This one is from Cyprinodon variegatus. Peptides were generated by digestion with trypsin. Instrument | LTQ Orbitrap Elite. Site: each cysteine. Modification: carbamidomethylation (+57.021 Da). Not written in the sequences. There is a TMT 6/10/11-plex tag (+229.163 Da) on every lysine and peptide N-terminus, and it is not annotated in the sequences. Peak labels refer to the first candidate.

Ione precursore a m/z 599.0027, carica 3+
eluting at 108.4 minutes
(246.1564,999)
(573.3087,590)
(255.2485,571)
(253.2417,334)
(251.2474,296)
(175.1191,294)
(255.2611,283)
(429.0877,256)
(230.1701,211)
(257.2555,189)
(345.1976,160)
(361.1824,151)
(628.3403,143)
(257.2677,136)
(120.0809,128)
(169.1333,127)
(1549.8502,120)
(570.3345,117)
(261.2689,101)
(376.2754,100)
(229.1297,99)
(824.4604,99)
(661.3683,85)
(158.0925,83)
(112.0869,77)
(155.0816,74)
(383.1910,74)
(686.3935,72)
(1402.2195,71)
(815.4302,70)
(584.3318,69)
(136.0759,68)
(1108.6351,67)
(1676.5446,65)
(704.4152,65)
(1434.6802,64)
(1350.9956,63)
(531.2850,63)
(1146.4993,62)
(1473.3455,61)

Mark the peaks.
112.0869: Imm-R-NH3
155.0816: PG internal
158.0925: y1-NH3
175.1191: y1
229.1297: y2-NH3
230.1701: whole tag
246.1564: y2
345.1976: b1
361.1824: y3
383.1910: PGIN[Deamidated] internal
531.2850: y5
573.3087: b3
584.3318: b8^2
628.3403: y6
661.3683: b10^2
686.3935: b4
815.4302: b5
824.4604: y8
1549.8502: b12

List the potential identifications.
DLDIERPVPGIN[Deamidated]AR
Confidence in the match: near certain, 99%

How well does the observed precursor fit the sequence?
That is an error of +1.3 ppm, since the calculated m/z is 599.0019.

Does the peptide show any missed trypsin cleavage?
Zero missed sites.

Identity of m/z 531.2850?
Identity of m/z 531.2850: y5 - the last 5 residues (GINAR), charge 1+.

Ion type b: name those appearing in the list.
b1, b3, b4, b5, b8, b10 and b12.